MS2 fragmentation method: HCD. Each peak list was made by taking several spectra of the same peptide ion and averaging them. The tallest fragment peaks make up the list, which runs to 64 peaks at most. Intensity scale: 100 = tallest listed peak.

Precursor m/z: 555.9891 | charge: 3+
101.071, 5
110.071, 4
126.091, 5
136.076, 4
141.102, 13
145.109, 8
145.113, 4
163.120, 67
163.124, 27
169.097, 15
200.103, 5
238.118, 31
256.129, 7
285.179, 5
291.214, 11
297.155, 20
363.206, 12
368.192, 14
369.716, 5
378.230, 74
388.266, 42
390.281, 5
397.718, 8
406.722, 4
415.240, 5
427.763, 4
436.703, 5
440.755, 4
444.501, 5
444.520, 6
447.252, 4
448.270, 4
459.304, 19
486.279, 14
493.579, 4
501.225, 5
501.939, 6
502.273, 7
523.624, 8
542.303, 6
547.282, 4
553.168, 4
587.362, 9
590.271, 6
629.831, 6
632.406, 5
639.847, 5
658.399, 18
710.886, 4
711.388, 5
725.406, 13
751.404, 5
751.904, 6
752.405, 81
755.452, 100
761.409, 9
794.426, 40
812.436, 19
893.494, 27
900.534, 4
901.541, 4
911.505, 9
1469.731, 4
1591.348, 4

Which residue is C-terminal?
It is lysine (K).

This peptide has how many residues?
Residues: 15.

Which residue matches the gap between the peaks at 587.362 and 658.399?
Peak-to-peak difference 71.037; matches alanine (A), residue mass 71.037.

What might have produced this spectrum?
(+144.10)-AQAAAPASVPAQAPK(+144.10), confident

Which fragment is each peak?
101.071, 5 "immonium Q"
110.071, 4 "none"
126.091, 5 "none"
136.076, 4 "none"
141.102, 13 "AP-CO internal"
145.109, 8 "tag ion"
145.113, 4 "none"
163.120, 67 "none"
163.124, 27 "none"
169.097, 15 "AP internal"
200.103, 5 "QA internal"
238.118, 31 "PAS-H2O internal"
256.129, 7 "PAS internal"
285.179, 5 "none"
291.214, 11 "y1"
297.155, 20 "PAQ internal"
363.206, 12 "none"
368.192, 14 "PAQA internal"
369.716, 5 "y6-NH3^2+"
378.230, 74 "y6^2+"
388.266, 42 "y2"
390.281, 5 "none"
397.718, 8 "none"
406.722, 4 "none"
415.240, 5 "b3"
427.763, 4 "y7^2+"
436.703, 5 "none"
440.755, 4 "none"
444.501, 5 "none"
444.520, 6 "none"
447.252, 4 "none"
448.270, 4 "none"
459.304, 19 "y3"
486.279, 14 "b4"
493.579, 4 "none"
501.225, 5 "none"
501.939, 6 "none"
502.273, 7 "none"
523.624, 8 "none"
542.303, 6 "none"
547.282, 4 "none"
553.168, 4 "none"
587.362, 9 "y4"
590.271, 6 "none"
629.831, 6 "none"
632.406, 5 "none"
639.847, 5 "none"
658.399, 18 "y5"
710.886, 4 "none"
711.388, 5 "none"
725.406, 13 "b7"
751.404, 5 "none"
751.904, 6 "none"
752.405, 81 "none"
755.452, 100 "y6"
761.409, 9 "none"
794.426, 40 "b8-H2O"
812.436, 19 "b8"
893.494, 27 "b9-H2O"
900.534, 4 "none"
901.541, 4 "none"
911.505, 9 "b9"
1469.731, 4 "none"
1591.348, 4 "none"

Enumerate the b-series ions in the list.
b3, b4, b7, b8 and b9.

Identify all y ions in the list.
y1, y2, y3, y4, y5, y6 and y7.

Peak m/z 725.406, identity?
The peak at m/z 725.406 is the ion b7, which here means the first 7 residues (AQAAAPA), charge 1+.